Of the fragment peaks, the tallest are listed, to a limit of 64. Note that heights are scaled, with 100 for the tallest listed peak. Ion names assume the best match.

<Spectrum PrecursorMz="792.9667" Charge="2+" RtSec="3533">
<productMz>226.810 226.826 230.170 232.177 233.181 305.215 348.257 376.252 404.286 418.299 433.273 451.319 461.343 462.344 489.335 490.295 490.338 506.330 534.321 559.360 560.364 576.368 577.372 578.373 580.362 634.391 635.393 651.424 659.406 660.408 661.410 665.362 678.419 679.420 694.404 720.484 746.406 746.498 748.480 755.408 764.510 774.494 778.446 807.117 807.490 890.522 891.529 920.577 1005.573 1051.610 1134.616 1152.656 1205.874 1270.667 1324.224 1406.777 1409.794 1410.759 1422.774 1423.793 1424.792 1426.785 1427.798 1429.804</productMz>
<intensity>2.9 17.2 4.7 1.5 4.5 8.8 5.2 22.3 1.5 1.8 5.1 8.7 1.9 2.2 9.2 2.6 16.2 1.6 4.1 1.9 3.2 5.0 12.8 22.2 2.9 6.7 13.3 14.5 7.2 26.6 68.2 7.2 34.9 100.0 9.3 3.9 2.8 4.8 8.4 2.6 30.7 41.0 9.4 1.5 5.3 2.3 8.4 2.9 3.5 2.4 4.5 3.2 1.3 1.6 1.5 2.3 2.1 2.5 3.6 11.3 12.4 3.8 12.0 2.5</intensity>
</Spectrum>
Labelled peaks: 305.215 (cleaved tag), 433.273 (b1), 451.319 (y1), 506.330 (a2), 534.321 (b2), 580.362 (y2), 665.362 (b3), 694.404 (y3), 778.446 (b4), 807.490 (y4), 891.529 (b5), 920.577 (y5), 1005.573 (b6), 1051.610 (y6), 1134.616 (b7), 1152.656 (y7)
Peptide: [TMTpro]-QTMLINEK[TMTpro], probability 90%
Chemical formula: C57[13C]14H123N13[15N]4O20S
Monoisotopic mass: 1583.9202 Da
Precursor error: -0.9 ppm
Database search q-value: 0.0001
Order not fixed by the main ion series: none

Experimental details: Enzyme: trypsin. Instrument used: Orbitrap Fusion Lumos.